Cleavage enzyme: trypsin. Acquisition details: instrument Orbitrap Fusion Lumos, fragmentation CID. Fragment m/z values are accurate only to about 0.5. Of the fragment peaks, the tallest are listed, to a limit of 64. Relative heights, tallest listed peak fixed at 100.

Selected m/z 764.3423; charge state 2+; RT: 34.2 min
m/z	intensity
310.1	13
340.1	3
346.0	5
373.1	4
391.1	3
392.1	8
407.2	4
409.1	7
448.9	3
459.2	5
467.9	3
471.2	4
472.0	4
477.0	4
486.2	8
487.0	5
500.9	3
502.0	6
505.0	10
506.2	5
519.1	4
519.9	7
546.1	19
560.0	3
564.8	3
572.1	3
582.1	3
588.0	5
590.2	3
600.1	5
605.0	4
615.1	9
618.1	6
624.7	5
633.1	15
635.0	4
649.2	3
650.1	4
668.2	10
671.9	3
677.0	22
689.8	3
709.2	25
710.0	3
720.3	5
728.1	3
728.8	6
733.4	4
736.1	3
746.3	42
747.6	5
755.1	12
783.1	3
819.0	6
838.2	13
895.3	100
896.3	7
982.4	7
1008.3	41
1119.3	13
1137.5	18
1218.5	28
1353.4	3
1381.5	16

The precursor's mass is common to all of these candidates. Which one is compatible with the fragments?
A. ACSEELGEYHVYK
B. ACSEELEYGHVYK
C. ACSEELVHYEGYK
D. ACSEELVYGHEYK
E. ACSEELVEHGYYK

The answer is ACSEELGEYHVYK, option A. Matched b and y ion counts: 22 for A, 18 for B, 13 for C, 13 for D and 13 for E.

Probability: 99%
Peak assignments: 310.1 y2, 392.1 y3-NH3, 409.1 y3, 502.0 b5-H2O, 505.0 y8²⁺, 519.9 b5, 546.1 y4, 615.1 b6-H2O, 633.1 b6, 668.2 y11-H2O²⁺, 677.0 y11²⁺, 709.2 y5, 710.0 y5 M+1, 728.8 y12²⁺, 755.1 parent-H2O²⁺, 838.2 y6, 895.3 y7, 896.3 y7 M+1, 982.4 b9, 1008.3 y8, 1119.3 b10, 1137.5 y9, 1218.5 b11, 1381.5 b12